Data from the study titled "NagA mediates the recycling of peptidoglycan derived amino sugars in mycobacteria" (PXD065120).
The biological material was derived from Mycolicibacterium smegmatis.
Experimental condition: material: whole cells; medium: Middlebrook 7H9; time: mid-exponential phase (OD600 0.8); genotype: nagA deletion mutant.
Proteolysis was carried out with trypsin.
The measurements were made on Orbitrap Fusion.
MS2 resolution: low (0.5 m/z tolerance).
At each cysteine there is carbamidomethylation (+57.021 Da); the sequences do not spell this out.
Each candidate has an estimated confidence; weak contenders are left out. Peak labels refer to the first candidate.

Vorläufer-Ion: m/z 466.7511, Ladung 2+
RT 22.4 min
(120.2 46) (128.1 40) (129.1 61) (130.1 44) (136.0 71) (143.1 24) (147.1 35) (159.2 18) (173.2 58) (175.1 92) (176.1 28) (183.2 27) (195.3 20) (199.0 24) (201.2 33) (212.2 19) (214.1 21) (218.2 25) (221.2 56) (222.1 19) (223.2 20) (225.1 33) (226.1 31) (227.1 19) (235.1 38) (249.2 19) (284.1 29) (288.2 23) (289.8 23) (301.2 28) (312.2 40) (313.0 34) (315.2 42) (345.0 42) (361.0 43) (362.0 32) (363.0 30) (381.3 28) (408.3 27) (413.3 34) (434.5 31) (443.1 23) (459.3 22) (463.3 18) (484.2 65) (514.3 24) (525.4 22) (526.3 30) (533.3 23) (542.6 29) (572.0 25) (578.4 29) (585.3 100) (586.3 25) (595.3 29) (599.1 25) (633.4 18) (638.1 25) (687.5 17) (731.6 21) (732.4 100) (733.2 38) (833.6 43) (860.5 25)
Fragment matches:
| m/z | ion |
|---|---|
| 585.3 | y_5 |
| 732.4 | y_6 |
| 175.1 | y_1 |
| 484.2 | y_4 |
| 173.2 | a_2 |
| 120.2 | immonium F |
| 833.6 | y_7 |
| 312.2 | y_2 |
| 733.2 | y_6 iso1 |
| 413.3 | y_3 |
| 201.2 | b_2 |
| 183.2 | b_2-H2O |
| 586.3 | y_5 iso1 |
Peptide call: VTFTATHR
Estimated probability: 0.99
Other candidates: n/a
Precursor mass error: +0.1 ppm
Intensity explained: 32%
Cleavages seen: 7 of 7
Precursor neutral mass: 931.488 Da
Stretches of unproven order: none